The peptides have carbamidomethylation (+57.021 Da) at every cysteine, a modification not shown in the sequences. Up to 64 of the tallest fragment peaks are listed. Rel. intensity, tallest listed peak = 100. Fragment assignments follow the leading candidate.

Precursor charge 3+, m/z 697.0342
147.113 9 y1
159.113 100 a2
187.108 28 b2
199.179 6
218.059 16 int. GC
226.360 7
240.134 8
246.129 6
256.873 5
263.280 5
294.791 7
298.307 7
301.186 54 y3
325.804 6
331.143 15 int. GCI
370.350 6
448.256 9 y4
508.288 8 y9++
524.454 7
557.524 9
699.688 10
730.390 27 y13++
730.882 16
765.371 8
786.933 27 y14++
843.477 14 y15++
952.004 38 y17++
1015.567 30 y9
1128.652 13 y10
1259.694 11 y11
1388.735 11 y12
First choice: SVGCILAEMLSNRPIFPGK, 99%
Calculated mass: 2088.0860 Da
Matched intensity: 78%
Bonds covered: 11 of 18

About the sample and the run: Origin (species): Homo sapiens. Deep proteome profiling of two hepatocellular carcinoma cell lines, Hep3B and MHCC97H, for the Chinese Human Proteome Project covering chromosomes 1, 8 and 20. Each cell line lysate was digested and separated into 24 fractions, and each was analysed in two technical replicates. Experimental condition: run type: fraction series; strain: Hep3B; material: cells; health: hepatocellular carcinoma; method: Q Exactive, data-dependent LC-MS/MS; fraction: fraction 23. Fragmentation | HCD.